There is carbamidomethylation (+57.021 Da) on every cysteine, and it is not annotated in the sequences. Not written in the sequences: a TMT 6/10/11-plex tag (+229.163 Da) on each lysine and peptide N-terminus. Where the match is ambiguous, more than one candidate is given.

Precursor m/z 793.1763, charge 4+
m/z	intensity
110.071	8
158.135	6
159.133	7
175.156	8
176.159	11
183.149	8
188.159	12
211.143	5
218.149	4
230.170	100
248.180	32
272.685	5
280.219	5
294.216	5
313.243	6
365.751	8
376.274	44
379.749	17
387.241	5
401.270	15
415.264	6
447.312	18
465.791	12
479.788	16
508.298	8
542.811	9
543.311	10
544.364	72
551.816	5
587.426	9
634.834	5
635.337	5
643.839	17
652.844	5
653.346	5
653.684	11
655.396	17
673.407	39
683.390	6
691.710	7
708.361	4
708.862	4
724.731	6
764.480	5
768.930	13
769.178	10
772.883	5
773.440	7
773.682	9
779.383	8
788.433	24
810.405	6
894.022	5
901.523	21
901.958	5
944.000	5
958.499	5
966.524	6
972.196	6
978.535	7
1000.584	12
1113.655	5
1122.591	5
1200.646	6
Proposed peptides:
1. KGNAEGS[Phospho]SDEEGKLVIDEPAK (weak, 50%)
2. KGNAEGSS[Phospho]DEEGKLVIDEPAK (weak, 50%)
Positional isomers that this scan does not fully resolve.
Organism: Homo sapiens | Precursor neutral mass: 3168.676 Da
What each peak is, taking the likeliest candidate: {"376.274": "y1", "447.312": "y2", "544.364": "y3", "272.685": "y3^2+", "673.407": "y4", "788.433": "y5", "901.523": "y6", "1000.584": "y7", "764.480": "y10^2+", "587.426": "b1", "294.216": "b1^2+", "379.749": "b3^2+", "415.264": "b4^2+", "479.788": "b5^2+", "508.298": "b6^2+", "655.396": "y4-H2O", "542.811": "b7-H3PO4^2+", "643.839": "b9-H3PO4^2+", "708.361": "b10-H3PO4^2+", "772.883": "b11-H3PO4^2+", "230.170": "tag ion", "543.311": "b7-H3PO4^2+ isotope", "708.862": "b10-H3PO4^2+ isotope"}

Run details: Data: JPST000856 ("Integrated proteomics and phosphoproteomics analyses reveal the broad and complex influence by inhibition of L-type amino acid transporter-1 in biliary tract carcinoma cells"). Sample organism: Homo sapiens. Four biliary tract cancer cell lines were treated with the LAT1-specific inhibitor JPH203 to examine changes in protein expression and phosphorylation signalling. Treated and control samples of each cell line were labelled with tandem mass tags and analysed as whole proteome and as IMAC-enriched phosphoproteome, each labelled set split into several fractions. Sample conditions: strain: KKU-213; material: biliary tract cancer cells; extract: IMAC phosphopeptide enrichment. Proteolysis: trypsin. Instrument | Q Exactive.